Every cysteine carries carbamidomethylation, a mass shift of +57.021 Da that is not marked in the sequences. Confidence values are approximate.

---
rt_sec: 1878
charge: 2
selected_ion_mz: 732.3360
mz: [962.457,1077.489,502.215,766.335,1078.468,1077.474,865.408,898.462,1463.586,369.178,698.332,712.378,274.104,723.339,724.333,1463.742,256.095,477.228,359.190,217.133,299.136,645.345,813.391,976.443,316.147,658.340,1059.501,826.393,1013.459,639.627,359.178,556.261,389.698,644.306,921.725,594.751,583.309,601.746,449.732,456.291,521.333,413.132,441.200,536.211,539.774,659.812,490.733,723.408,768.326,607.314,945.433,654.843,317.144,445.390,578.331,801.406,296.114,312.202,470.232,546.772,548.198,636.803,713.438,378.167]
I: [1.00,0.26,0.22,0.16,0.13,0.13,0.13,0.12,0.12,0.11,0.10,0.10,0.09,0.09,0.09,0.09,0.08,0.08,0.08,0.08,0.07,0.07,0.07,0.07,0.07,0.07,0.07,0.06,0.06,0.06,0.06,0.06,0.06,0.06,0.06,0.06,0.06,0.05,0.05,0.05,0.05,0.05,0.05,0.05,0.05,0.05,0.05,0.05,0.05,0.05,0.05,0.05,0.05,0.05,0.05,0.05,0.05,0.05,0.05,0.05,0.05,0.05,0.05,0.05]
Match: DASIDPVGACVGM[Oxidation]R
Probability correct: 90%
Close rivals: nothing close
PTMs: oxidation on M13
Elemental formula: C58H98N18O22S2
Monoisotopic mass: 1462.6544 Da
Source protein: Transcription termination/antitermination protein NusA (nusA, Q57AA2)
Location: 246-259
Taxon: Brucella abortus
Measured neutral mass: 1462.657 Da
Order taken from the database: D1-S3, G8-A9, C10-R14
Annotated peaks:
256.095 → b3-H2O
274.104 → b3
369.178 → b4-H2O
502.215 → b5
698.332 → b7
723.339 → parent-H2O(2+)
766.335 → y7
801.406 → y8-CH4SO
826.393 → b9
865.408 → y8
898.462 → y9-CH4SO
945.433 → y9-NH3
962.457 → y9
1077.489 → y10

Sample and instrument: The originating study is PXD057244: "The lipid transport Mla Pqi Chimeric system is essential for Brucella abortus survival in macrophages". Material from Brucella abortus was analysed. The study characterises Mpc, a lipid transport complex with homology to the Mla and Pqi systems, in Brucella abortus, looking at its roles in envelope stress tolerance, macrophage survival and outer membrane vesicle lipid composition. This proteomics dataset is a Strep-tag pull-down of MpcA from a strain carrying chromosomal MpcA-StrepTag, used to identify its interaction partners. Experimental condition: material: cell lysate; extract: Strep-tag affinity pull-down of MpcA (MagStrep XT beads). Digest: trypsin. Tandem mass spectra were obtained on timsTOF Pro.